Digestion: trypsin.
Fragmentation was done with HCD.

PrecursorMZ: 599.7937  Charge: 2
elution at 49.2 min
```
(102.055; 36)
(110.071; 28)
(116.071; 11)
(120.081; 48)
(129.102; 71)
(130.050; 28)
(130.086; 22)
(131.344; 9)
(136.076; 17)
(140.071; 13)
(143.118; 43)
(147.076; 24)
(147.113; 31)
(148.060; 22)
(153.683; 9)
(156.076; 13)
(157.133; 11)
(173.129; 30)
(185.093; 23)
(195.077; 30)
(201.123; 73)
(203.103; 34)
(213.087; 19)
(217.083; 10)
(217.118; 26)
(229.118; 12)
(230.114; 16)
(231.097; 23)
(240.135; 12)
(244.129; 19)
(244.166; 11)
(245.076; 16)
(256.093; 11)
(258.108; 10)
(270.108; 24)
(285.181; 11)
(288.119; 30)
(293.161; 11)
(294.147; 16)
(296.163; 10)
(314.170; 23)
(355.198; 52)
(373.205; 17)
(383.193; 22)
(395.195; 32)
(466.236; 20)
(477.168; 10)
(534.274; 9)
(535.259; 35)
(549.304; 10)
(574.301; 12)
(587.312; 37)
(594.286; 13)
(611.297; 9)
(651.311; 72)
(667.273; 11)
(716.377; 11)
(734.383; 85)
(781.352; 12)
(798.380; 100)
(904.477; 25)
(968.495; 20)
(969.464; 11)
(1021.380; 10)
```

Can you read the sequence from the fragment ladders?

Given a precursor m/z of 599.7937 and a charge of 2+, the neutral mass equals 1197.573 Da.

y series, reading in from the C-terminus, initial value water plus a proton (19.018):
y1 147.113: +128.095 = K
y2 294.147: +147.034 = M(+15.99)
y3 395.195: +101.048 = T
y4 466.236: +71.041 = A
y5 594.286: +128.050 = Q
y6 651.311: +57.025 = G
y7 798.380: +147.069 = F
y9 968.495: +170.115 = tentatively A + V, or G + L/I, order unknown
MH+ minus the last y ion: 230.09 = tentatively E + T, order unknown

b ladder as read from the N-terminus, with a proton (1.007) as the base:
b2 231.097: +230.090 = tentatively E + T, or M + V, order unknown
b3 288.119: +57.022 = G

Joining the ladders at b 288.119 and y 798.380: 113.09 = L/I

These singly charged ions give only part of the sequence: <230.090>GLFGQATM(ox)K. Read L as L or I.

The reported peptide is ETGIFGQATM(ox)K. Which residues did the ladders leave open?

The gap of 230.090 is ET, calculated 230.090.
Total: 1197.570 Da calculated, 1197.573 Da from the precursor.

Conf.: very high
Peak annotations: {"a1": 102.055, "immonium F": 120.081, "y1-H2O": 129.102, "y1-NH3": 130.086, "y1": 147.113, "a2": 203.103, "b2-H2O": 213.087, "b2": 231.097, "b3-H2O": 270.108, "b3": 288.119, "y2": 294.147, "b4-H2O": 383.193, "y3": 395.195, "y4": 466.236, "y6-CH4SO": 587.312, "y5": 594.286, "y6": 651.311, "y7-CH4SO": 734.383, "y7-NH3": 781.352, "y7": 798.380, "y9": 968.495}